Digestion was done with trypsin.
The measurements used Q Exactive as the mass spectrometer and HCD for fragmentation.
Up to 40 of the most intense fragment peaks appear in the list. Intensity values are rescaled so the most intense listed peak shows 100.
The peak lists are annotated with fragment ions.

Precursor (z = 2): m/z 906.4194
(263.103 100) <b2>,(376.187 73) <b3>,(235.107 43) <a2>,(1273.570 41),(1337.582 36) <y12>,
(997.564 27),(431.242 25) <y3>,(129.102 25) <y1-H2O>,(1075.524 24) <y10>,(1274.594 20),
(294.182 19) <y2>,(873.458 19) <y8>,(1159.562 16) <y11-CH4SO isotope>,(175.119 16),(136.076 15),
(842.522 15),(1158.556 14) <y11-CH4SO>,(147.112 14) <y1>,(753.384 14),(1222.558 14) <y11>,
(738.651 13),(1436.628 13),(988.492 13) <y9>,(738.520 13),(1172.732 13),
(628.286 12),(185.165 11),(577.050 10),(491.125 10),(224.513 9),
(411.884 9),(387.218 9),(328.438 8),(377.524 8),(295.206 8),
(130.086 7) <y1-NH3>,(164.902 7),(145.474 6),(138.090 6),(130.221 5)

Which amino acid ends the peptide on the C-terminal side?
Lysine, written K.

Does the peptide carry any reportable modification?
Yes, specifically oxidation on M6.

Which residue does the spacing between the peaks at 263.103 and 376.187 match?
The interval measures 113.084 and matches leucine or isoleucine (L/I), residue mass 113.084.

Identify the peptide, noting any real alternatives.
* DFLVDM[Oxidation]SDAGSQVHFK (99%)

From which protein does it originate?
Ketol-acid reductoisomerase (NADP(+)) (ilvC, B0MCX7, Anaerostipes caccae), residues 295 to 310.

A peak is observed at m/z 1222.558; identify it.
mz=1222.558; ion=y11; description=the last 11 residues (MSDAGSQVHFK), charge 1+

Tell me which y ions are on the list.
y1, y2, y3, y8, y9, y10, y11 and y12.

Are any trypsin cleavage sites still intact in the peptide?
Zero missed sites.